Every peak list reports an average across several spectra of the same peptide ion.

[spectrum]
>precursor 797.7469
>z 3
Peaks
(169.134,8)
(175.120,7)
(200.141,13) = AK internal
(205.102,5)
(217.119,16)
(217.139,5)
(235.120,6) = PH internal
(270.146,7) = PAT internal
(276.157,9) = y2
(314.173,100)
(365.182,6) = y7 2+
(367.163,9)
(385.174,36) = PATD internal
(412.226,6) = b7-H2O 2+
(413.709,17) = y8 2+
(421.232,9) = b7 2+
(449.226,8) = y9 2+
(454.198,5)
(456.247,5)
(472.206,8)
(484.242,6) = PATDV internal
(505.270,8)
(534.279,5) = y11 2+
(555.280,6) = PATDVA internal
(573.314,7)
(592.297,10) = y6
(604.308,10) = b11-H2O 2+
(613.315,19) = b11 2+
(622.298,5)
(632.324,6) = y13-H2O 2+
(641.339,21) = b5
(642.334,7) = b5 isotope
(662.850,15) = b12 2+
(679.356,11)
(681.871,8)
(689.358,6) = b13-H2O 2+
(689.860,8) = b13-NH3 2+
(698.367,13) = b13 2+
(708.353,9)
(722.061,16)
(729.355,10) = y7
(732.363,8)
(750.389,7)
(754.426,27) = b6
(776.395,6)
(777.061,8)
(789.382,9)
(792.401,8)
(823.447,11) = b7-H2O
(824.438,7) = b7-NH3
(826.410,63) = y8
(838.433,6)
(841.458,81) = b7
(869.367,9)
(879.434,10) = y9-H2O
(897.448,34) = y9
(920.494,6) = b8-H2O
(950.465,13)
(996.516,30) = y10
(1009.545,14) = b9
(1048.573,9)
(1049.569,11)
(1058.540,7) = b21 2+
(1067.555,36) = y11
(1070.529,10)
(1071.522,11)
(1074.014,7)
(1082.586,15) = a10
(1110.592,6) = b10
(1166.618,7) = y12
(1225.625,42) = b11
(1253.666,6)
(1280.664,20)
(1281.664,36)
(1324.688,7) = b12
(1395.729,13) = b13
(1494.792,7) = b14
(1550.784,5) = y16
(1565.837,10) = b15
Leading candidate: RLENQLSPATDVAVAPHSSAAKE (confidence 99%)
Mods: none | Molecular formula: C101H167N31O36 | Calculated monoisotopic mass: 2390.2190 Da | Intensity explained: 63% | Stretches of unproven order: R1-Q5, P8-A9, S18-A21, K22-E23

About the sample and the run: Source organism: Escherichia coli. Peptide fragmentation: HCD.